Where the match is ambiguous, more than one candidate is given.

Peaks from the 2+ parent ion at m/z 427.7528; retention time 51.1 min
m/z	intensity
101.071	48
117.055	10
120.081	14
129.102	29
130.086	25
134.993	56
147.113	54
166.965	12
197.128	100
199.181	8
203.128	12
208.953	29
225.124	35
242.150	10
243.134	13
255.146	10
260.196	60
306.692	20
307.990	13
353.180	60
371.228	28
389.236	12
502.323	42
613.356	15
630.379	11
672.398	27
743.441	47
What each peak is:
| m/z | ion |
|---|---|
| 147.113 | y1 +K |
| 260.196 | y2 +L |
| 389.236 | y3 +E |
| 502.323 | y4 +L |
| 630.379 | y5 +Q |
| 225.124 | b2 +(-17.03)-QL |
| 353.180 | b3 +Q |
| 129.102 | y1-H2O |
| 130.086 | y1-NH3 |
| 371.228 | y3-H2O |
| 613.356 | y5-NH3 |
| 306.692 | y5-H2O^2+ |
| 197.128 | a2 |
| 242.150 | int(LQ) |
| 243.134 | int(LE) |
| 101.071 | imm Q |
Best hit: (-17.03)-QLQLELK
P(correct): 99%
Modified residues: cyclisation to pyroglutamate on the N-terminus
Calculated mass: 853.4909 Da
Precursor mass error: +0.2 ppm
Explained intensity: 70%
Protein match: Coronin-2B (Coro2b, Q8BH44)
Location: 465-471
Species: Mus musculus
Observed mass: 853.491 Da
Order not fixed by the main ion series: Q1-L2

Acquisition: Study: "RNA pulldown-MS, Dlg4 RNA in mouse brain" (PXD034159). The sample was obtained from Mus musculus. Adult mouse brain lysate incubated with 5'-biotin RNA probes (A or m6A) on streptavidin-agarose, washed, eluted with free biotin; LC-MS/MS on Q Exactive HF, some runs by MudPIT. Conditions of this sample: material: brain lysate; extract: RNA pulldown eluate (biotin elution). Digestion protease: trypsin. The instrument used was Q Exactive HF.